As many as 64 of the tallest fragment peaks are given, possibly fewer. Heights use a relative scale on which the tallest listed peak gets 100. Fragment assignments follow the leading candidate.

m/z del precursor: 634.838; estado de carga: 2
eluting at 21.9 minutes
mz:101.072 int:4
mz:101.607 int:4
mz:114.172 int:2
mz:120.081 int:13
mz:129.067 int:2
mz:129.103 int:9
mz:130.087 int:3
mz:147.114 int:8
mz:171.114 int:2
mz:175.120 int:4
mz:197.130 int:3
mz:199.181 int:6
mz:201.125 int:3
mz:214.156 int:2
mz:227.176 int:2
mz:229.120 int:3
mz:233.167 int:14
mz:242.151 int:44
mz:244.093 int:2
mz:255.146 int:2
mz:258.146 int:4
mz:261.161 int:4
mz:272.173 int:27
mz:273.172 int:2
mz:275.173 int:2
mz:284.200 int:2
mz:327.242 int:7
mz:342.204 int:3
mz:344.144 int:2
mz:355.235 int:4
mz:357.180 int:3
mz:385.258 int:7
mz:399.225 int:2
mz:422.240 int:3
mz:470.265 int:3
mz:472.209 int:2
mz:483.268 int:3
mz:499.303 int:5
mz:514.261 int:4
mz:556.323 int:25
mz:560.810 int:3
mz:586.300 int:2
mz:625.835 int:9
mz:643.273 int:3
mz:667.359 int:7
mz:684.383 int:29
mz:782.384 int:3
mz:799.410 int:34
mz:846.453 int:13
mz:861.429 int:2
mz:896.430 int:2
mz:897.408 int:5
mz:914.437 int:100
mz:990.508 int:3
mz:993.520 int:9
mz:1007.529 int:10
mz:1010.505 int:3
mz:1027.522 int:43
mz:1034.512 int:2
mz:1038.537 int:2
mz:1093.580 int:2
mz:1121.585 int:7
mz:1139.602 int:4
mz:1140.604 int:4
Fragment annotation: 914.437 y8, 242.151 b3, 1027.522 y9, 799.410 y7, 684.383 y6, 272.173 y2, 556.323 y5, 625.835 precursor-18^2, 385.258 y3, 327.242 a4, 667.359 y6-17, 199.181 int(LL-28), 499.303 y4, 897.408 y8-17, 514.261 y9^2, 1140.604 y10, 175.120 y1, 355.235 b4, 101.072 a2, 470.265 b5, 201.125 int(LD-28), 342.204 int(LLD), 229.120 int(LD), 782.384 y7-17, 1010.505 y9-17, 227.176 int(LL), 472.209 int(LDDQ), 344.144 int(LDD), 255.146 y2-17, 214.156 a3, 244.093 int(DQ), 399.225 int(GLLD), 171.114 int(GL), 896.430 y8-18, 284.200 int(GLL), 129.067 b2
Candidate peptides: {"AGLLDDQGNLPR": "99%"}
Modifications: none; Calculated monoisotopic mass: 1267.6521 Da
Probably mixed in: FLSLRNDFQK [z=2] - 147.114 y1, 261.161 b2, 275.173 y2, 422.240 y3, 846.453 b7, 993.520 b8, 1007.529 y8, 1121.585 b9

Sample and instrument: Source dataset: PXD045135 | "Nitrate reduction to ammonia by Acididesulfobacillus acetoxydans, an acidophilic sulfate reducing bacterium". This one is from Acididesulfobacillus acetoxydans. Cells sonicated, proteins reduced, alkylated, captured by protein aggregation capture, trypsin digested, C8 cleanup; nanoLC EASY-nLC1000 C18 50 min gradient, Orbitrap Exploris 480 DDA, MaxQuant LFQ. Experimental condition: strain: DSM 29876; material: cells; medium: anoxic basal medium with glycerol and yeast extract; time: mid-exponential phase; treatment: nitrate as electron acceptor (20 mM nitrate). Peptides were generated by digestion with trypsin. Instrument: Orbitrap Exploris 480, HCD.